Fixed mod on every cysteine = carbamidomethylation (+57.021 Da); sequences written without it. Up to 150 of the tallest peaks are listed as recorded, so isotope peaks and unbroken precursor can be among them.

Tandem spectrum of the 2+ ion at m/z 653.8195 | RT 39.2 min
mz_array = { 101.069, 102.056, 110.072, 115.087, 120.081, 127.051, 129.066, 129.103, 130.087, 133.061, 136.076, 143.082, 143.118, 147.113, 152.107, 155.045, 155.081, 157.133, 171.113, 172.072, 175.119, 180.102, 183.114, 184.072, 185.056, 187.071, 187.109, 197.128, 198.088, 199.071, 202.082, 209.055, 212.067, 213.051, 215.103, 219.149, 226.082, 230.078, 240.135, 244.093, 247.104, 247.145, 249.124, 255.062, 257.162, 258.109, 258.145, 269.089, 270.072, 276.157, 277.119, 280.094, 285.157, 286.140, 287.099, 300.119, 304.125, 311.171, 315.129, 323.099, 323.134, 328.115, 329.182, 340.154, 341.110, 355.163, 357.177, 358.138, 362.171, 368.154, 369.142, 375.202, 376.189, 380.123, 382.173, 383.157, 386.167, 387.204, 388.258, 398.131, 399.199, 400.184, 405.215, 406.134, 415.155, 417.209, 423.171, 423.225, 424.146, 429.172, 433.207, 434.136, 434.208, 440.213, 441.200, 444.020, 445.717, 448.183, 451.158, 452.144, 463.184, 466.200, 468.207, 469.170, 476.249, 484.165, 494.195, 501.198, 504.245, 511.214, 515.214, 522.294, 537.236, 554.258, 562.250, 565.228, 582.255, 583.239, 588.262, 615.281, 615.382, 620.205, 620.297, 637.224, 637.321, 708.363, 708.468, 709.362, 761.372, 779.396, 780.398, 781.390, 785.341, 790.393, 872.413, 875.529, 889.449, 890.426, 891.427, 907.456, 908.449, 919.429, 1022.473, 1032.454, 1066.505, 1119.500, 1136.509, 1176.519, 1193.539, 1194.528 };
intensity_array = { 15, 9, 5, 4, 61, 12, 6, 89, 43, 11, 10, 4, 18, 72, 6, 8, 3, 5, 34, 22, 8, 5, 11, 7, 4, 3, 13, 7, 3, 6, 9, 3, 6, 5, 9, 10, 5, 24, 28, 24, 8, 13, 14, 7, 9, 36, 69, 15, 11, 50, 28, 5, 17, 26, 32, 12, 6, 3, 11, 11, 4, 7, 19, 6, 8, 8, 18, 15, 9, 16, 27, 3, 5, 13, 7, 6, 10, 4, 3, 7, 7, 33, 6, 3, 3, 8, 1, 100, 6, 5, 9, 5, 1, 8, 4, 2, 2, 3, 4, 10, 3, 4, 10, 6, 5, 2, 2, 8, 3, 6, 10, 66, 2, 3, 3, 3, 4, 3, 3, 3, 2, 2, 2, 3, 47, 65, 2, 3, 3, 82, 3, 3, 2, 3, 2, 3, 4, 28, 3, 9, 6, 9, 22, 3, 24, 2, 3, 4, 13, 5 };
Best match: LGNDQAADVFEK - confident, 99%
Modifications: none
Precursor error: +3.3 ppm
Share of listed intensity explained: 70%
Source protein: Dipeptidase (HMPREF9195_00559, A0AA87NTU3)
Precursor neutral mass: 1305.624 Da
Annotation: 102.056 imm E, 115.087 int. AA-CO, 120.081 imm F, 129.103 y1-H2O, 130.087 y1-NH3, 143.082 int. AA, 143.118 a2, 147.113 y1, 171.113 b2, 172.072 int. GN, 187.071 int. AD, 187.109 int. DV-CO, 202.082 int. ND-CO, 215.103 int. DV, 219.149 int. VF-CO, 230.078 int. ND, 244.093 int. DQ, 247.145 int. VF, 249.124 int. FE-CO, 257.162 a3, 258.109 int. AAD, 258.145 y2-H2O, 276.157 y2, 277.119 int. FE, 285.157 b3, 286.140 int. ADV, 287.099 int. GND, 315.129 int. DQA, 357.177 int. AADV, 358.138 int. NDQ, 362.171 int. DVF, 376.189 int. VFE, 382.173 b4-H2O, 383.157 b4-NH3, 386.167 int. DQAA, 400.184 b4, 405.215 y3-H2O, 415.155 int. GNDQ, 423.225 y3, 429.172 int. NDQA, 433.207 int. ADVF, 434.208 int. ADVF isotope, 445.717 y8-NH3++, 511.214 b5-NH3, 522.294 y4, 582.255 b6-NH3, 620.297 y5-NH3, 637.321 y5, 708.363 y6, 709.362 y6 isotope, 779.396 y7, 780.398 y7 isotope, 785.341 b8, 889.449 y8-H2O, 890.426 y8-NH3, 891.427 y8-NH3 isotope, 907.456 y8, 1022.473 y9, 1119.500 y10-NH3, 1176.519 y11-NH3, 1193.539 y11

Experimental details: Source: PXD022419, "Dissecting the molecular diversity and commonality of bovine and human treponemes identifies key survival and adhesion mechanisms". Conditions of this sample: material: cell pellet. The digesting enzyme was trypsin. MS used: Q Exactive.